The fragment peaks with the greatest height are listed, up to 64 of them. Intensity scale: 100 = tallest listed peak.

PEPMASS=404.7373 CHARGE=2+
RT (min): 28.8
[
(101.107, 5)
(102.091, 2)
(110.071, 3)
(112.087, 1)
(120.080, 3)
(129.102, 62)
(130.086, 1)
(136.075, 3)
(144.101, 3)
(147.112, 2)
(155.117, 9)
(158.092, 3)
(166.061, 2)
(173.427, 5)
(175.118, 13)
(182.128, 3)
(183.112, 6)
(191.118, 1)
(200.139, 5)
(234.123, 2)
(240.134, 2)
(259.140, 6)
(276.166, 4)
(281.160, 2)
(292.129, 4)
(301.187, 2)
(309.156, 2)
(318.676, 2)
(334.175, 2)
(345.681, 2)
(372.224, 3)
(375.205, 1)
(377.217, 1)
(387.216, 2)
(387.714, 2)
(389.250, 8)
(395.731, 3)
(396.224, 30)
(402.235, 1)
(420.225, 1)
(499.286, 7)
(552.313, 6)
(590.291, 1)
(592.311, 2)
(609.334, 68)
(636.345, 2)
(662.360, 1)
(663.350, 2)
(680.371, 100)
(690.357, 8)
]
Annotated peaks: 680.371 -> y6 | 609.334 -> y5 | 396.224 -> precursor-NH3^2 | 175.118 -> y1 | 389.250 -> y3 | 259.140 -> y2-NH3 | 183.112 -> b2-NH3 | 552.313 -> y4 | 200.139 -> b2 | 101.107 -> a1 | 292.129 -> internal-AGY | 276.166 -> y2 | 395.731 -> precursor-H2O^2 | 136.075 -> Imm-Y | 182.128 -> b2-H2O | 372.224 -> y3-NH3 | 158.092 -> y1-NH3 | 663.350 -> y6-NH3 | 240.134 -> b3-NH3 | 592.311 -> y5-NH3 | 334.175 -> internal-GYL | 662.360 -> y6-H2O | 112.087 -> Imm-R-NH3 | 420.225 -> b4
Candidates, best first: {"KAGYLTR": "99%"}
Mods: none | Molecular formula: C36H61N11O10 | Theoretical neutral mass: 807.4603 Da | Precursor mass error: -0.3 ppm | Explained intensity: 68% | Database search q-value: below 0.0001 | Organism: [Clostridium] asparagiforme | Precursor neutral mass: 807.460 Da | Order not shown by the fragments: none

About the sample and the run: Sample details: material: cell lysate; treatment: vehicle (DMSO); time: 4 h. The protein sample was treated with trypsin for digestion. The instrument was Orbitrap Fusion.